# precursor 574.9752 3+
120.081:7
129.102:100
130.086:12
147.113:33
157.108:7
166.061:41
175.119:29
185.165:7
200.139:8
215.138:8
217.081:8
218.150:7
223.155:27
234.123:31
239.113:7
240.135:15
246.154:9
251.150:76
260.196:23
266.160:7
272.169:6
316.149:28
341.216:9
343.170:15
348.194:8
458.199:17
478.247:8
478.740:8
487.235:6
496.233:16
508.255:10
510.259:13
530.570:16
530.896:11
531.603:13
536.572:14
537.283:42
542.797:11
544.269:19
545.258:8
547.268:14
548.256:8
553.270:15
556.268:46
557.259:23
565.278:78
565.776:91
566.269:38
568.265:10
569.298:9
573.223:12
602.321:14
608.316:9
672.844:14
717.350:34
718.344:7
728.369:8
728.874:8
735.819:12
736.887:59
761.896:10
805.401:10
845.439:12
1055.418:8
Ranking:
#1 LHKEIEQKDNEIAR [secure]
PTMs: none | Elemental formula: C73H123N23O25 | Calculated monoisotopic mass: 1721.9060 Da | Precursor mass error: -1.3 ppm | Intensity explained: 29% | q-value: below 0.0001 | Taxon: Homo sapiens | Precursor neutral mass: 1721.904 Da | Residues the ladder does not order: I5-Q7, N10-I12
Peak labels: y1 175.119 | y2 246.154 | y5 602.321 | y6 717.350 | y7 845.439 | y10²⁺ 608.316 | y11²⁺ 672.844 | y12²⁺ 736.887 | y13³⁺ 537.283 | b2 251.150 | y1-H2O 157.108 | y8-H2O²⁺ 478.247 | y8-NH3²⁺ 478.740 | y12-NH3²⁺ 728.369 | a2 223.155 | precursor-NH3³⁺ 569.298 | y12-NH3²⁺+i 728.874

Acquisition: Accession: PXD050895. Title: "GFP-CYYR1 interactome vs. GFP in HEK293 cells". Sample origin: Homo sapiens. The study asks which proteins interact with the previously uncharacterised protein CYYR1. HEK293 cells were transfected with GFP-CYYR1 or GFP alone, and lysates were purified on GFP-Trap resin and compared by label-free quantitative proteomics, with five biological replicates per condition. Recorded for this sample: strain: HEK293; material: cell lysate; extract: GFP-Trap affinity pull-down. Proteins were subjected to digestion with trypsin. Fragmentation by HCD; spectra measured on Q Exactive HF-X.